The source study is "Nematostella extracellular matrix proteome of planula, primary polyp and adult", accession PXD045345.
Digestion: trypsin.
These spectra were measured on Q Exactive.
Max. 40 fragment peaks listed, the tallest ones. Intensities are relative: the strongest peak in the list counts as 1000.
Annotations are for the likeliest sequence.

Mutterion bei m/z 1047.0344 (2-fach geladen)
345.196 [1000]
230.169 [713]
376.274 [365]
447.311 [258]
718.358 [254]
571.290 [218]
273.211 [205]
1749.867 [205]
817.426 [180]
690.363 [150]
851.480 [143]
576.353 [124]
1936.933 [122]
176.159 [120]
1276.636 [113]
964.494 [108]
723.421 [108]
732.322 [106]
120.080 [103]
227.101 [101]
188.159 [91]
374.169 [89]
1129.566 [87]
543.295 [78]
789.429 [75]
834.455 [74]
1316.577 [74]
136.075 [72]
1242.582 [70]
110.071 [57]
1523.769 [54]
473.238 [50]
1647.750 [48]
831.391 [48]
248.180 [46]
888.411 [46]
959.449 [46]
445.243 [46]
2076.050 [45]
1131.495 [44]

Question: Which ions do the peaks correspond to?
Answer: y1 = 376.274, y2 = 447.311, y3 = 576.353, y4 = 723.421, y5 = 851.480, y7 = 1129.566, y8 = 1276.636, b1 = 345.196, b3 = 571.290, b4 = 718.358, b5 = 817.426, b6 = 964.494, b8 = 1242.582, y5-NH3 = 834.455, a3 = 543.295, a4 = 690.363, a5 = 789.429, PE internal = 227.101, PEF internal = 374.169, PEFV internal = 473.238, immonium F = 120.080, immonium Y = 136.075, tag ion = 230.169

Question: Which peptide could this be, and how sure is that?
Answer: {"(+229.16)-DPEFVFYDQFEAK(+229.16)": "99%"}

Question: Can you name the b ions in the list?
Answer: b1, b3, b4, b5, b6 and b8.

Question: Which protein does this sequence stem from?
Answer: Nicalin (NEMVEDRAFT_v1g191831, A7SNU3), residues 499 to 511.

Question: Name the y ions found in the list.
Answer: y1, y2, y3, y4, y5, y7 and y8.

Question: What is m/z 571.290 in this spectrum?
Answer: What appears at m/z 571.290 is b3, namely the first 3 residues (DPE), charge 1+.